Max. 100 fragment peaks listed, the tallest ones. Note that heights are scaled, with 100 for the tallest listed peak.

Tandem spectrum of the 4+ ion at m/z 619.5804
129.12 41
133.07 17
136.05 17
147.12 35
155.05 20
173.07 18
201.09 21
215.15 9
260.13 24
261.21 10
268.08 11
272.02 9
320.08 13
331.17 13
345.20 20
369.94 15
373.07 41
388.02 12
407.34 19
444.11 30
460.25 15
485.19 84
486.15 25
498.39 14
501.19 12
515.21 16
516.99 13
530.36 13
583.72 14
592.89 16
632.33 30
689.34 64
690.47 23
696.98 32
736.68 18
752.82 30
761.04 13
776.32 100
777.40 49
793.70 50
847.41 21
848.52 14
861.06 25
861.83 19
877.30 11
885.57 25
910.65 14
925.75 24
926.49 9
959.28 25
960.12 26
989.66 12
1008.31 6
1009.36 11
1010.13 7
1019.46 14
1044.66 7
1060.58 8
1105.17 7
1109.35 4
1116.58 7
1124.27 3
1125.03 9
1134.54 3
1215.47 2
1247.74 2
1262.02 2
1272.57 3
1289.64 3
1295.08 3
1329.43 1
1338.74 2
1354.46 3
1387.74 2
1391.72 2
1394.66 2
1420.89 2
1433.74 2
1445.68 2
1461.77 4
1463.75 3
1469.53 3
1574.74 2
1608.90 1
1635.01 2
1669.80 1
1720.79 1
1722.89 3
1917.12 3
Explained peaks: 129.12 y1-H2O, 147.12 y1, 155.05 b2, 260.13 y2, 268.08 b3, 460.25 y4, 498.39 b5, 689.34 y6-NH3, 690.47 y6-NH3 isotope, 752.82 y13++, 776.32 b14-H2O++, 793.70 y21+++, 861.06 y15++, 885.57 b16++, 925.75 y16++, 959.28 b17++, 989.66 y17++, 1008.31 b18++, 1019.46 y9, 1391.72 y12, 1720.79 y15, 1917.12 b17
Best hit: PGITEKESELSERIEAFVAELK [0.99]
Elemental formula: C109H179N27O38
Calculated monoisotopic mass: 2474.2904 Da
Error: +0.8 ppm
Matched intensity: 41%
Cleavages seen: 14 of 21
Source protein: Translation initiation factor eIF2B subunit beta (eif2b2.L, A0A1L8F992)
Organism: Xenopus laevis
Measured neutral mass: 2474.292 Da
Residues the ladder does not order: T4-E5, S8-E9, S11-R13, I14-A16, A19-E20

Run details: The sample was obtained from Xenopus laevis. Conditions of this sample: material: egg extract; extract: biotinylated H3.3 N-terminal tail peptide pull-down, streptavidin beads. Digest: trypsin. Run on Orbitrap Fusion, fragmented with HCD. Fragments were measured at unit resolution, so match them within 0.5 m/z.